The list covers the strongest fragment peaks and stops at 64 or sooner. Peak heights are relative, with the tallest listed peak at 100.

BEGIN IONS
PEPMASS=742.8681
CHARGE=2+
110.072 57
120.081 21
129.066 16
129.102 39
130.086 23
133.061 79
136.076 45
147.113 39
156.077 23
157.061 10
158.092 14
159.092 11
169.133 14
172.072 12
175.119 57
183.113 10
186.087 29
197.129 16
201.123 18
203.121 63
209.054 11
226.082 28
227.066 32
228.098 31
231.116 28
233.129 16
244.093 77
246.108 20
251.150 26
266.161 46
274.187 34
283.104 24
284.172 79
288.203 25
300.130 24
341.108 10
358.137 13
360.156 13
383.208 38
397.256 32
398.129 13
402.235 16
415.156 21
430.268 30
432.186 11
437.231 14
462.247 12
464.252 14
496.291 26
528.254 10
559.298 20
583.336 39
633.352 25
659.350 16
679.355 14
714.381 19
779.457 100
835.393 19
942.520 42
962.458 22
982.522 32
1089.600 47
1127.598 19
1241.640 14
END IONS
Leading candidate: DQNGQYPVWLHK [secure]
Modifications: none; Share of listed intensity explained: 50%; Measured neutral mass: 1483.722 Da; Order not fixed by the main ion series: D1-Q2, P7-V8
Annotated peaks: [(110.072, "immonium H"), (129.102, "y1-H2O"), (130.086, "y1-NH3"), (136.076, "immonium Y"), (147.113, "y1"), (159.092, "immonium W"), (226.082, "b2-H2O"), (227.066, "b2-NH3"), (244.093, "b2"), (266.161, "y2-H2O"), (284.172, "y2"), (300.130, "internal QNG"), (341.108, "b3-NH3"), (358.137, "b3"), (383.208, "internal PVW"), (397.256, "y3"), (398.129, "b4-NH3"), (415.156, "b4"), (437.231, "internal WLH"), (496.291, "internal PVWL"), (583.336, "y4"), (633.352, "internal PVWLH"), (779.457, "y6"), (942.520, "y7"), (1127.598, "y9"), (1241.640, "y10")]

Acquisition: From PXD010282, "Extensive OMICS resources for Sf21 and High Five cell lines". Species in the dataset: Spodoptera frugiperda and Trichoplusia ni. Experimental condition: strain: Sf21; material: cells; extract: tryptic peptides, high pH reversed-phase prefractionated; method: MaxQuant Andromeda peak list, HCD FTMS. Digestion: trypsin. Processing: isotope clusters collapsed and converted to charge 1; other peaks left as measured.